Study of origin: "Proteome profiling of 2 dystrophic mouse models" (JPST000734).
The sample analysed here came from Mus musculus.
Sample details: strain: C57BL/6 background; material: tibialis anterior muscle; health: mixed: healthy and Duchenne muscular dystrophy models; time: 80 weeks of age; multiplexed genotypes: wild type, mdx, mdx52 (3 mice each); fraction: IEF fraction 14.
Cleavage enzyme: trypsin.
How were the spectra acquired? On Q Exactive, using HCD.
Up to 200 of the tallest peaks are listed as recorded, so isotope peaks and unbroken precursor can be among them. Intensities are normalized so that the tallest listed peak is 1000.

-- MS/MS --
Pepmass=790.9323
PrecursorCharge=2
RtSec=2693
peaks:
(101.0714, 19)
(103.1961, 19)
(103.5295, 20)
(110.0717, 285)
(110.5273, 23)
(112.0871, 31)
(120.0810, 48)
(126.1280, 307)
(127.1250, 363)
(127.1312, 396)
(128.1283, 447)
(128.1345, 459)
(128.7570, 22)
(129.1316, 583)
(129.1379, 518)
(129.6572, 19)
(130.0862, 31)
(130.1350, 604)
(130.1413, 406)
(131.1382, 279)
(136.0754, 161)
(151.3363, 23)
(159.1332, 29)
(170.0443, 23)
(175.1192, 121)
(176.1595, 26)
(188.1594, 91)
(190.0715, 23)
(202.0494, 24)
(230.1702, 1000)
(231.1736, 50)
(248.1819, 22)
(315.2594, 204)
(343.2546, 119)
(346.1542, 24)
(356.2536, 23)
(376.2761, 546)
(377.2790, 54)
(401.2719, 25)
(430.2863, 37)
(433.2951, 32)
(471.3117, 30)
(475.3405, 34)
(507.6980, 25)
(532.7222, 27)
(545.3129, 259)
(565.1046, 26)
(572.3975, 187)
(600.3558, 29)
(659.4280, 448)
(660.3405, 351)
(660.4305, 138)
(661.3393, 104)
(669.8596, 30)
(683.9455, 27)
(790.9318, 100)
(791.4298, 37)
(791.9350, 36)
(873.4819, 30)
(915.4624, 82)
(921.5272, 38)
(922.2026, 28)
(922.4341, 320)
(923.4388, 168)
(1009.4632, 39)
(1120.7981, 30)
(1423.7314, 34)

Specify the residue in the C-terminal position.
Lysine, i.e. K.

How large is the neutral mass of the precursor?
Taking the proton mass 1.00728 off the m/z and then multiplying by 2 gives 1579.850 Da.

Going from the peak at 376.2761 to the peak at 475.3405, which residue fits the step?
The gap is 99.0644, which matches valine (V), residue mass 99.0684.

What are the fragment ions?
- 376.28: y1
- 475.34: y2
- 572.40: y3
- 659.43: y4
- 921.53: y6
- 343.25: b1
- 430.29: b2
- 545.31: b3
- 660.34: b4
- 922.43: b6
- 1009.46: b7
- 315.26: a1
- 790.93: precursor++
- 120.08: immonium F
- 230.17: whole tag
- 126.13: reporter
- 127.13: reporter
- 127.13: reporter
- 128.13: reporter
- 128.13: reporter
- 129.13: reporter
- 129.14: reporter
- 130.14: reporter
- 130.14: reporter
- 131.14: reporter
- 231.17: whole tag 13C
- 377.28: y1 13C
- 660.43: y4 13C
- 661.34: b4 13C
- 791.43: precursor++ 13C
- 791.94: precursor++ 13C2
- 923.44: b6 13C

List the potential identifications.
1) (+229.16)-LSDDFDSPVK(+229.16)	almost certain